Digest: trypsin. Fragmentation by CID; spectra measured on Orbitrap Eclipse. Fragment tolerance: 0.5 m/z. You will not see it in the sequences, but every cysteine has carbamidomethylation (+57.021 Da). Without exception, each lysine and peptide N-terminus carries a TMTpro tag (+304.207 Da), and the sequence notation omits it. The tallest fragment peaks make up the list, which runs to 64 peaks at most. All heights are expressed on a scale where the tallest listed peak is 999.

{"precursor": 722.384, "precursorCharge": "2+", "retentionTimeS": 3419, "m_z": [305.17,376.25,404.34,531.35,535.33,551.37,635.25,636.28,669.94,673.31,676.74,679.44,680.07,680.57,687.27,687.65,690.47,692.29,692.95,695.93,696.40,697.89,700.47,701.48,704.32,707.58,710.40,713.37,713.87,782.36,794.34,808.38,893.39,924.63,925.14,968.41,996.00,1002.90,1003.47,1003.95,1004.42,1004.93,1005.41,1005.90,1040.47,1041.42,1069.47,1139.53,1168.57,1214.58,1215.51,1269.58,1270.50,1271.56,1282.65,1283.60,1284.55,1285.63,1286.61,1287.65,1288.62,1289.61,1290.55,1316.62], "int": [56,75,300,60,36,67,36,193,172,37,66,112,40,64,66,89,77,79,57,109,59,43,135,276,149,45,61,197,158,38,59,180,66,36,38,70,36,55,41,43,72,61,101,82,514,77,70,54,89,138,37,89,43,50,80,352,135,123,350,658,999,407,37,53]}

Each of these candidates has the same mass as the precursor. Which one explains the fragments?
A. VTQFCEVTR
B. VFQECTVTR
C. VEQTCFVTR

B, sequence VFQECTVTR. Count the b and y ions that match: 5 for A, 11 for B and 5 for C.

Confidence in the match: 0.99
Explained peaks:
- 1040.47: y8
- 404.34: b1
- 713.37: p-H2O++
- 636.28: y5
- 808.38: b4
- 679.44: b3
- 1168.57: b7
- 1269.58: b8
- 1041.42: y8 M+1
- 376.25: a1
- 1069.47: b6
- 968.41: b5
- 551.37: b2
- 893.39: y7
- 1270.50: b8 M+1